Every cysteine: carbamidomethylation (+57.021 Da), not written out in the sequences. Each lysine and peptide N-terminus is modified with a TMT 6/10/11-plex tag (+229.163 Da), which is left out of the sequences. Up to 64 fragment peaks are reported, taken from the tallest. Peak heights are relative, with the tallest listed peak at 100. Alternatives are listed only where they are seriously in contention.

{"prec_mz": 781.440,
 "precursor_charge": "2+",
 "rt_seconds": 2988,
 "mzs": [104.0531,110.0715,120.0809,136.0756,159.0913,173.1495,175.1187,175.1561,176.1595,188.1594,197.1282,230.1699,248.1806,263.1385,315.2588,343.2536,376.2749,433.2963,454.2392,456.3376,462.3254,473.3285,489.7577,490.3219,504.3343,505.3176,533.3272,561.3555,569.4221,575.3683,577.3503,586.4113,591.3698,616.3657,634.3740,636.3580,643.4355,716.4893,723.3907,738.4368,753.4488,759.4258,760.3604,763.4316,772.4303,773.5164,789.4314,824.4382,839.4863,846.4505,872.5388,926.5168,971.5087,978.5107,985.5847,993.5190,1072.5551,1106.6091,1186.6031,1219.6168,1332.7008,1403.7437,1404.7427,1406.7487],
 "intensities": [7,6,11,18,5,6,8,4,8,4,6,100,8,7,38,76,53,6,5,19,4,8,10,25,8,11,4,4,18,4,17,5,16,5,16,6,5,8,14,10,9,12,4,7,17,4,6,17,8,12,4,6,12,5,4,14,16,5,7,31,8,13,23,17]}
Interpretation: IFTFTSMEK, 99%
Modified residues: only the fixed ones | Molecular formula: C67[13C]8H118N12[15N]2O19S | Monoisotopic mass: 1560.8627 Da | Share of listed intensity explained: 57% | Measured neutral mass: 1560.865 Da
Interpreted peaks: 376.2749 -> y1, 505.3176 -> y2, 636.3580 -> y3, 723.3907 -> y4, 824.4382 -> y5, 971.5087 -> y6, 1072.5551 -> y7, 1219.6168 -> y8, 343.2536 -> b1, 490.3219 -> b2, 591.3698 -> b3, 738.4368 -> b4, 839.4863 -> b5, 926.5168 -> b6, 1186.6031 -> b8, 315.2588 -> a1, 462.3254 -> a2, 772.4303 -> parent-H2O²⁺, 104.0531 -> imm M, 120.0809 -> imm F, 230.1699 -> intact tag

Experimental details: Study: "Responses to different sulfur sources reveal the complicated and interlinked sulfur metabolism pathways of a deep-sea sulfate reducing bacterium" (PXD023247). The sample originates from Oceanidesulfovibrio marinus. Sample conditions: run type: fraction series; strain: CS1; material: cells. Peptides were generated by digestion with trypsin. Which instrument and fragmentation? Q Exactive Plus and HCD.